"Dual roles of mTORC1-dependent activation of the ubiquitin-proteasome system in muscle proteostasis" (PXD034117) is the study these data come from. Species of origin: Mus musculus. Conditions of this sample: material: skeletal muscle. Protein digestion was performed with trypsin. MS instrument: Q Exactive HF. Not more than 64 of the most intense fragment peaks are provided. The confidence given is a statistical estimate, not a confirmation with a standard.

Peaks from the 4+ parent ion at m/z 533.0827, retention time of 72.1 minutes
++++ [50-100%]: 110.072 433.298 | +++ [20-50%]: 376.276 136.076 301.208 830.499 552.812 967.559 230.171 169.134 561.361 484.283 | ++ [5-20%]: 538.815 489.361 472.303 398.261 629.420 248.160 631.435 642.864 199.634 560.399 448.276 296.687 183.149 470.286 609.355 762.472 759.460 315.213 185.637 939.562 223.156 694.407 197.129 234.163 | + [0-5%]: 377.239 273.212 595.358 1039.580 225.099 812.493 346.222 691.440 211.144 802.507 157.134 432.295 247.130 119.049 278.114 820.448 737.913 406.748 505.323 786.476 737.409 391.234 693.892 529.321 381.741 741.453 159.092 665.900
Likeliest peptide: [TMT6plex]-FALPTAHHILGLPVGK[TMT6plex] (99%)
Modifications: a TMT 6/10/11-plex tag on the N-terminus and a TMT 6/10/11-plex tag on K16 | Precursor error: +4.2 ppm | Intensity explained: 61% | Protein's organism: Mus musculus
Ions assigned:
110.07 → Imm-H
433.30 → y2
376.28 → y1
830.50 → b6
552.81 → b8^2+
967.56 → b7
230.17 → whole tag
169.13 → PV-28 internal
561.36 → b3
484.28 → b7^2+
629.42 → y4
448.28 → b2
183.15 → LP-28 internal
609.36 → b9^2+
759.46 → b5
315.21 → y4^2+
939.56 → a7
694.41 → b11^2+
197.13 → PV internal
377.24 → b1
812.49 → b6-18
211.14 → LP internal
802.51 → a6
741.45 → b5-18
665.90 → b10^2+
Probable second peptide in the scan: [TMT6plex]-APPPVAYNPIHSPSYPLAAIK[TMT6plex] [z=5] - b2 398.26, y2 489.36, y3 560.40, y4 631.44, b5 691.44, b6 762.47, b8 1039.58